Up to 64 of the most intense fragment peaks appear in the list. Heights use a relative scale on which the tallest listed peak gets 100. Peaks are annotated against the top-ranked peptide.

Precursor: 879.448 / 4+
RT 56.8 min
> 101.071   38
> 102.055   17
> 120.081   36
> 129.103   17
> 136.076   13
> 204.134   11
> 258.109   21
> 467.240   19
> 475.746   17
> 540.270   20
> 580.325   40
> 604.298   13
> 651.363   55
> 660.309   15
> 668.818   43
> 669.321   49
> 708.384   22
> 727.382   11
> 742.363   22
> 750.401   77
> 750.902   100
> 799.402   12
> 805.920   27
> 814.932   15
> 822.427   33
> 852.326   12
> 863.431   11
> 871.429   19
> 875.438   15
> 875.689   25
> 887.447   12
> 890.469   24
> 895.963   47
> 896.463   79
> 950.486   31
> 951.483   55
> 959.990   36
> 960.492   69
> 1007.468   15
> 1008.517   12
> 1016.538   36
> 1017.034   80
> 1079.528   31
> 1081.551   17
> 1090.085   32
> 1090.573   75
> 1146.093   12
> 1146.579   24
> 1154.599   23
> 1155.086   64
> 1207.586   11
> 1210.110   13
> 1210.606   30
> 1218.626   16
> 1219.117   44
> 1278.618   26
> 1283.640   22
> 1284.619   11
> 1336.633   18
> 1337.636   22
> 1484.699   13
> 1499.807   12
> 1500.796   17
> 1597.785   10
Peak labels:
y2 +GK 204.134
y9 890.469
y11 +QQ 1146.579
y14 +PQK 1499.807
y14(2+) 750.401
y16(2+) +YQ 895.963
y17(2+) +Q 959.990
y18(2+) +L 1016.538
y20(2+) +EF 1154.599
y21(2+) +Q 1218.626
b3 +RFY 467.240
b4 +L 580.325
b5 +A 651.363
b6 +G 708.384
b7 +N 822.427
b8 +Q 950.486
b8(2+) 475.746
b9 +E 1079.528
b9(2+) 540.270
b10 +Q 1207.586
b10(2+) 604.298
b11 +E 1336.633
b11(2+) 668.818
b12(2+) +F 742.363
y1-18 129.103
y15-17(2+) 805.920
y16-17(2+) 887.447
y17-17(2+) 951.483
y19-17(2+) 1081.551
y21-17(2+) 1210.110
y28-17(2+) 1597.785
b11-17(2+) 660.309
int. QE 258.109
immonium Q 101.071
immonium E 102.055
immonium F 120.081
immonium Y 136.076
b11(2+) iso1 669.321
y14(2+) iso1 750.902
y16(2+) iso1 896.463
y17(2+) iso1 960.492
y18(2+) iso1 1017.034
y21-17(2+) iso1 1210.606
y21(2+) iso1 1219.117
b11 iso1 1337.636
Proposed peptides:
1. RFYLAGNQEQEFLQYQPQKQQGGTQSQKGK, probability 99%
Chemical formula: C154H236N46O49
Bond coverage: 16 of 29
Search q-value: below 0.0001

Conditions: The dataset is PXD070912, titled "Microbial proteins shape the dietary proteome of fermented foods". Recorded for this sample: material: tempeh; extract: SDS lysate, S-Trap tryptic peptides. Protein cleavage by trypsin. Spectra were acquired by HCD fragmentation; the instrument was Orbitrap Exploris 480.